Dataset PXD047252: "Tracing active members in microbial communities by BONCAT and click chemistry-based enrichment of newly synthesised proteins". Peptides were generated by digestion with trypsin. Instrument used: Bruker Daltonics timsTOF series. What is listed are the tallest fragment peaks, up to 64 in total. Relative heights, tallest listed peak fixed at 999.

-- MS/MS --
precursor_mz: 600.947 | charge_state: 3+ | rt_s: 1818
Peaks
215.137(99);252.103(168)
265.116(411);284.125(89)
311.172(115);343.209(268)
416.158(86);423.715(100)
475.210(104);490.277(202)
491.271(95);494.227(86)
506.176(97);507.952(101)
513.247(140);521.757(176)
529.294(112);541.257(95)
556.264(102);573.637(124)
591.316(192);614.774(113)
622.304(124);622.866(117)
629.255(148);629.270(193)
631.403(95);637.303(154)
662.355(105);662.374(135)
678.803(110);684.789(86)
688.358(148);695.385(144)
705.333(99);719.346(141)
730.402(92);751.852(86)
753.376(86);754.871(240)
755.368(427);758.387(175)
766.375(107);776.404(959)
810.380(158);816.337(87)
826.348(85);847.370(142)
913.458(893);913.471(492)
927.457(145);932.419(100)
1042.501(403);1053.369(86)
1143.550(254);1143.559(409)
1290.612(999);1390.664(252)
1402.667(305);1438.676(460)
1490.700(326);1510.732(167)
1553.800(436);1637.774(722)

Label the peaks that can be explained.
343.209  y3
490.277  y4
591.316  y5
662.355  y6
776.404  y7
913.458  y8
1042.501  y9
521.757  y9++
1143.550  y10
1290.612  y11
719.346  y12++
754.871  y13++
1637.774  y14
758.387  y7-H2O
513.247  y9-NH3++
637.303  y11-NH3++
1490.700  y13-H2O
810.380  y14-H2O++
265.116  a2
755.368  y13++ iso1

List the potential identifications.
* YEAFFTEHNATFPAR, probability 99%

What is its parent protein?
2-iminobutanoate/2-iminopropanoate deaminase (ridA, P0AF93, Escherichia coli), residues 91 to 105.